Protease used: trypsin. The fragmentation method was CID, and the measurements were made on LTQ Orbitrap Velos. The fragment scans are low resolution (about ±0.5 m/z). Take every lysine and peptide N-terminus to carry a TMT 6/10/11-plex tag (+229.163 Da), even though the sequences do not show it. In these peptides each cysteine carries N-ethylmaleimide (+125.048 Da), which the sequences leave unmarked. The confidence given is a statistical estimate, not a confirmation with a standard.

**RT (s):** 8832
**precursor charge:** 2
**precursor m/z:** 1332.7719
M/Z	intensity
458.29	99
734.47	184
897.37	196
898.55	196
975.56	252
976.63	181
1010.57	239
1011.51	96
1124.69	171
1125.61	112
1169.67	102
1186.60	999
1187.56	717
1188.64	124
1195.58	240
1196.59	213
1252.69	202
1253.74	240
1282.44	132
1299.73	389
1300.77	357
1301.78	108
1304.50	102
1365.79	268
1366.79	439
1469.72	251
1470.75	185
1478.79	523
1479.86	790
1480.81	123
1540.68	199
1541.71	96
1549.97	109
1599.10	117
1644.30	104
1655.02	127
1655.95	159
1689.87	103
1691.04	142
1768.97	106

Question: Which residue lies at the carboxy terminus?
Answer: That is lysine (K).

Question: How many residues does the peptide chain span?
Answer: A total of 19 residues.

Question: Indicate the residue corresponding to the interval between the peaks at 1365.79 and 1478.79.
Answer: The step is 113.00; leucine or isoleucine (L/I) has residue mass 113.08 and matches it.

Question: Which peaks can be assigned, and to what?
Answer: 975.56 = y6 | 1186.60 = y8 | 1299.73 = y9 | 1469.72 = y11 | 1540.68 = y12 | 1655.02 = y13 | 458.29 = b2 | 734.47 = b4 | 897.37 = b5 | 1010.57 = b6 | 1124.69 = b7 | 1195.58 = b8 | 1252.69 = b9 | 1365.79 = b10 | 1478.79 = b11 | 1689.87 = b13 | 1169.67 = y8-NH3 | 1768.97 = b14-H2O | 976.63 = y6 13C | 1011.51 = b6 13C | 1125.61 = b7 13C | 1187.56 = y8 13C | 1196.59 = b8 13C | 1300.77 = y9 13C | 1470.75 = y11 13C | 1541.71 = y12 13C | 1655.95 = y13 13C

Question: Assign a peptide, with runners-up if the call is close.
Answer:
- LDYLYLNAGILPNPQFNLK 99%

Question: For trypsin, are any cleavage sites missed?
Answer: Zero.

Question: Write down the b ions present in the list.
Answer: b2, b4, b5, b6, b7, b8, b9, b10, b11 and b13.